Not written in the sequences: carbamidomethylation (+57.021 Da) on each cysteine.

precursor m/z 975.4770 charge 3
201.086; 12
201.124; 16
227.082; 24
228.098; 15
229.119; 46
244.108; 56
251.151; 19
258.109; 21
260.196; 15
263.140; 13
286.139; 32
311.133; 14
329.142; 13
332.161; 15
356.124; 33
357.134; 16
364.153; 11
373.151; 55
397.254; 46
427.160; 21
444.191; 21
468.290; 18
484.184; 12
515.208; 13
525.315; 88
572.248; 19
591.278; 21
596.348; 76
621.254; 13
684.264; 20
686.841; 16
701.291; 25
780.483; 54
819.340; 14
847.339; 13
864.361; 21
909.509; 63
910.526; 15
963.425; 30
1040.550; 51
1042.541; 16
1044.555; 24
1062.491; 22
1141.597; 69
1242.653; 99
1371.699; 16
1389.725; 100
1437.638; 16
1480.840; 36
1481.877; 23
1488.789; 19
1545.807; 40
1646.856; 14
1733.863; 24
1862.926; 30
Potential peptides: {"WGEAGAEYVVESTGVFTTMEK[Propionyl]AGAHLK": "highly likely"}
Modifications: propionylation on K21 | Chemical formula: C131H198N32O42S | Calculated mass: 2923.4062 Da | Precursor error: +1.0 ppm | Intensity explained: 74% | Bond coverage: 23 of 26 | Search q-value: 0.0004
Labelled peaks: 1389.73 y12, 1242.65 y11, 525.32 y5, 596.35 y6, 1141.60 y10, 909.51 y8, 244.11 b2, 373.15 b3, 780.48 y7, 1040.55 y9, 397.25 y3, 229.12 internal-VE, 1545.81 y14, 963.43 b9, 1862.93 y17, 701.29 b7, 1733.86 y16, 1062.49 b10, 258.11 internal-GEA, 864.36 b8, 444.19 b4, 1488.79 y13, 251.15 internal-HL, 572.25 b6, 468.29 y4, 1371.70 y12-H2O, 686.84 y12-NH3^2+, 201.12 internal-VE-CO, 260.20 y2, 1646.86 y15, 263.14 internal-YV, 201.09 internal-EA, 364.15 internal-AEY

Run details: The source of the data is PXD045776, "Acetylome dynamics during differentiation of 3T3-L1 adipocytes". Organism: Mus musculus. Experimental condition: strain: 3T3-L1; material: differentiating adipocyte cells; extract: acetyl-lysine peptide immunoaffinity enrichment. The peptides come from proteins digested with trypsin. Measured on Q Exactive HF.